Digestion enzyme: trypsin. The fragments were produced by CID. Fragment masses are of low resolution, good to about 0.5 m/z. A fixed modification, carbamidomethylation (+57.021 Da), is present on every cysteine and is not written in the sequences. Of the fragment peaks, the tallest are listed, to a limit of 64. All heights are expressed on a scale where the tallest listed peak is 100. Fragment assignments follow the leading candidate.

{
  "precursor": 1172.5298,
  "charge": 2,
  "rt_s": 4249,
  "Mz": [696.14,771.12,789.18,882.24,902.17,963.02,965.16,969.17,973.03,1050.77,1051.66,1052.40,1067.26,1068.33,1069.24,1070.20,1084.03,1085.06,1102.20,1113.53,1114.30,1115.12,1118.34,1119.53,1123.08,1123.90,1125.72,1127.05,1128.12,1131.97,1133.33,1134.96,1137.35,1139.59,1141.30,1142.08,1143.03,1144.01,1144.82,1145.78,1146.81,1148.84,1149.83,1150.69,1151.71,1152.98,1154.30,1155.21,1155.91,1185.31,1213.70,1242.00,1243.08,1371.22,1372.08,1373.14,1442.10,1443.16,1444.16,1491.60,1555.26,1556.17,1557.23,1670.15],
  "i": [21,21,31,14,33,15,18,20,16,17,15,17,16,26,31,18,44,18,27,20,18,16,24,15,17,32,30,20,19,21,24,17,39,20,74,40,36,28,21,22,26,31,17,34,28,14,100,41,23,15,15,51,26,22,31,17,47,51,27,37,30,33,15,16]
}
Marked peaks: y5 (696.14), y6 +W (882.24), y7 +S (969.17), y8 +D (1084.03), y9 +G (1141.30), y11 +ET (1371.22), y12 +A (1442.10), y13 +I (1555.26), b8 (789.18), b9 +I (902.17), b10 +A (973.03), b11 +E (1102.20), b8-H2O (771.12), b12-H2O (1185.31), y8 M+1 (1085.06), y12 M+1 (1443.16)
Likeliest peptide: MLSADTAVIAETGDSWFNCQK - 50% / MLASDTAVIAETGDSWFNCQK - 10%
Different peptides fit this precursor.
Observed mass: 2343.045 Da